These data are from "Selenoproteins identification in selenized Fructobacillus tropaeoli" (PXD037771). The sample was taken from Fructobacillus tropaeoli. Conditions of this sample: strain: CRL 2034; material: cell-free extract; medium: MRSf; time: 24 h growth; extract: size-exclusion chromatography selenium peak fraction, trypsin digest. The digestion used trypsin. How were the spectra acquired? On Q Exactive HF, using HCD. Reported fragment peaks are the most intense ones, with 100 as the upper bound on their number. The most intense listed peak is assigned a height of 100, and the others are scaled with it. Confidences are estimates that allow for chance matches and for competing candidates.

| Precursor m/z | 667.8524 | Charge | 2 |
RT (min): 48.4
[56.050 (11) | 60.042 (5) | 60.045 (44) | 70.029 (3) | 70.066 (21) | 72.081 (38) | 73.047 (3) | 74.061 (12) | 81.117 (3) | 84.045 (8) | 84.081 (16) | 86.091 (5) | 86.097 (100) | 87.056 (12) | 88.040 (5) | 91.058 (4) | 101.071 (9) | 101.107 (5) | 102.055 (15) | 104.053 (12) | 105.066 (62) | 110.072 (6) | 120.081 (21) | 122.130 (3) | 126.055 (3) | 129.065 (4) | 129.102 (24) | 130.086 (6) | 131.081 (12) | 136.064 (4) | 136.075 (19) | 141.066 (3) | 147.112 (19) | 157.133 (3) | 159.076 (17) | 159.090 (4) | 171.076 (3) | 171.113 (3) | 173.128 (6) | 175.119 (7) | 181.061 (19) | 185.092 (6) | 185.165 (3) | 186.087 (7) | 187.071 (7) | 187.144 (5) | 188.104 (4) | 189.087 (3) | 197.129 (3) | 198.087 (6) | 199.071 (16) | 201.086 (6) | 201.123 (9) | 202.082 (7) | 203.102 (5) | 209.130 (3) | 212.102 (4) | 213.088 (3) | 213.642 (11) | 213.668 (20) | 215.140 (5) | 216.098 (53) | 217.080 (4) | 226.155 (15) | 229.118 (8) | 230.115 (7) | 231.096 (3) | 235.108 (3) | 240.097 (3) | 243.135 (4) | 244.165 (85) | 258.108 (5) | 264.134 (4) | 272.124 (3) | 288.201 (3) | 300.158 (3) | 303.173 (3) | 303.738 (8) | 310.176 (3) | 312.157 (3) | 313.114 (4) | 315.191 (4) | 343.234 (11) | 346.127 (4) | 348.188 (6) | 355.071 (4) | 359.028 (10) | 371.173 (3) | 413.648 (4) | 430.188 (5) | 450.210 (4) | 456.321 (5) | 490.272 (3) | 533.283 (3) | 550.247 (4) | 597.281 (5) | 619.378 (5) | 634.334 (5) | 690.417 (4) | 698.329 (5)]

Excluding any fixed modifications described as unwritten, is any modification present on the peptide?
None.

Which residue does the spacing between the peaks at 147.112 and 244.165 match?
A residue mass of 97.053, that of proline (P), matches the observed gap of 97.053.

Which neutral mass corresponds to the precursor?
By the relation M = (m/z − 1.00728) × 2, M is 1333.690 Da.

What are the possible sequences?
1) SQNSDLAYLVPK 0.99

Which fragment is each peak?
* 60.05 = a_1
* 70.07 = immonium P
* 72.08 = immonium V
* 84.05 = immonium Q-17
* 84.08 = immonium K-17
* 86.10 = immonium L/I
* 87.06 = immonium N
* 88.04 = immonium D
* 101.07 = immonium Q
* 101.11 = immonium K
* 129.10 = y_1-18
* 130.09 = y_1-17
* 136.08 = immonium Y
* 147.11 = y_1
* 188.10 = a_2
* 197.13 = VP internal
* 198.09 = b_2-18
* 199.07 = b_2-17
* 201.12 = DL-28 internal
* 202.08 = NS internal
* 216.10 = b_2
* 226.16 = y_2-18
* 229.12 = DL internal
* 235.11 = AY internal
* 244.17 = y_2
* 313.11 = b_3-17
* 343.23 = y_3
* 348.19 = LAY internal
* 456.32 = y_4
* 619.38 = y_5
* 690.42 = y_6